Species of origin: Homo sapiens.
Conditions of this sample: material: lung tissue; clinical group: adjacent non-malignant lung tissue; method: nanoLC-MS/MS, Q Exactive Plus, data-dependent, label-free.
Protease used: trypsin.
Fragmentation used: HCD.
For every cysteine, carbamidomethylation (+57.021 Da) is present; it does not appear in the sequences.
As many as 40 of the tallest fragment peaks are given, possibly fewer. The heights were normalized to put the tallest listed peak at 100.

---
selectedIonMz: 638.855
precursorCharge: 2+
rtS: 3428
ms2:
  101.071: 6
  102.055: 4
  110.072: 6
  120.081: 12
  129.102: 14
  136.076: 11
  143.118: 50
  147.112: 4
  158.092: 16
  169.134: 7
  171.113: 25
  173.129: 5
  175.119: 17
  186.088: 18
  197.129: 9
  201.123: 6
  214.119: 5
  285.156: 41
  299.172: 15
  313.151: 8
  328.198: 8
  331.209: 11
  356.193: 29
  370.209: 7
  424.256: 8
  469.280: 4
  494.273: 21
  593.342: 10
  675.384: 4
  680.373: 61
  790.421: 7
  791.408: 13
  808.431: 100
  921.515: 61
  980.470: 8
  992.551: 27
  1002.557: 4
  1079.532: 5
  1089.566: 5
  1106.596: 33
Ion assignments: imm(Q) (101.07), imm(Y) (136.08), a2 (143.12), y1-NH3 (158.09), b2 (171.11), y1 (175.12), internal-NA (186.09), internal-VN (214.12), b3 (285.16), internal-NAL (299.17), a4 (328.20), y3 (331.21), b4 (356.19), b5 (469.28), y4 (494.27), y5 (593.34), y6 (680.37), y7-H2O (790.42), y7-NH3 (791.41), y7 (808.43), y8 (921.52), y9 (992.55), y10-NH3 (1089.57), y10 (1106.60)
Call: AVNALQSVYGVR (99%)
Chemical formula: C56H93N17O17; Intensity explained: 84%; Bond coverage: 9 of 11; Precursor neutral mass: 1275.695 Da; Order taken from the database: A1-V2, G10-V11